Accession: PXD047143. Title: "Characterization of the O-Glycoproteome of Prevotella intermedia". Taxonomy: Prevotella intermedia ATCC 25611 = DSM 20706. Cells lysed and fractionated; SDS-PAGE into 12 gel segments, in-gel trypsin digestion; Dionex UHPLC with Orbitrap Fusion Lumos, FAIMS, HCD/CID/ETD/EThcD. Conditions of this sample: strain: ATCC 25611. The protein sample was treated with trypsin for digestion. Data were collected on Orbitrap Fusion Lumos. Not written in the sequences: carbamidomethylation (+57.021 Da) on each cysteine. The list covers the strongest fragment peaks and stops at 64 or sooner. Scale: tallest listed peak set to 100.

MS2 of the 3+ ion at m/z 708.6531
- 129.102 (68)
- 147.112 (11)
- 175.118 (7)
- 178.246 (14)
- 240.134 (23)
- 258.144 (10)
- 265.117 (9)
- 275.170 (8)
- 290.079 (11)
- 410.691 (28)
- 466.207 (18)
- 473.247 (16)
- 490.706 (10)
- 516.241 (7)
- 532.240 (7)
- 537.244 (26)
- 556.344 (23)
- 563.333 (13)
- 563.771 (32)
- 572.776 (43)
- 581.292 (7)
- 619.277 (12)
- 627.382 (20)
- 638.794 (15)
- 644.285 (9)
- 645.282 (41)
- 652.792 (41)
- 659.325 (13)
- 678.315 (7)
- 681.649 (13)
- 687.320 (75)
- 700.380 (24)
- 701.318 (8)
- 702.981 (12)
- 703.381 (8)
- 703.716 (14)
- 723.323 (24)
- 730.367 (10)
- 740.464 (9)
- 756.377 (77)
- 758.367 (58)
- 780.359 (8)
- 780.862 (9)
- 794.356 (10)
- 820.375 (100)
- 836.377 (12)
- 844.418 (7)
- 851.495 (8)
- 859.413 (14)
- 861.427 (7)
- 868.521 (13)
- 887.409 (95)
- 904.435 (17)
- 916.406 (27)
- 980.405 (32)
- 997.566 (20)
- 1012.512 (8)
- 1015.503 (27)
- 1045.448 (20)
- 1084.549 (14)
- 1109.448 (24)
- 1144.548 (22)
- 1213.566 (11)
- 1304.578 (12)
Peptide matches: {"RTEEEIEKECPWASM(+15.99)GR": "almost certain"}
Molecular formula: C87H138N26O32S2
Theoretical neutral mass: 2122.9412 Da
Error: -1.7 ppm
Observed mass: 2122.937 Da
Order taken from the database: R1-E4, S14-G16
Assigned peaks: 175.118 y(1) | 240.134 int EK-18 | 258.144 int EK | 290.079 int EC | 410.691 y(7)(2+) | 466.207 y(4) | 473.247 y(5)-64 | 490.706 y(8)(2+) | 516.241 b(4) | 537.244 y(5) | 563.771 b(9)-18(2+) | 572.776 b(9)(2+) | 619.277 y(10)(2+) | 644.285 b(10)-17(2+) | 645.282 b(5) | 652.792 b(10)(2+) | 659.325 y(6)-64 | 687.320 p-64(3+) | 701.318 b(11)(2+) | 702.981 p-17(3+) | 723.323 y(6) | 730.367 a(6) | 756.377 y(7)-64 | 758.367 b(6) | 794.356 b(12)(2+) | 820.375 y(7) | 859.413 a(7) | 887.409 b(7) | 916.406 y(8)-64 | 980.405 y(8) | 1015.503 b(8) | 1045.448 y(9)-64 | 1109.448 y(9) | 1144.548 b(9) | 1304.578 b(10)
Probable co-eluting peptide: EYKEQIAPALQK, 2+, precursor 709.39. Ions: 147.112 y(1) | 275.170 y(2) | 556.344 y(5) | 627.382 y(6) | 740.464 y(7) | 868.521 y(8) | 997.566 y(9)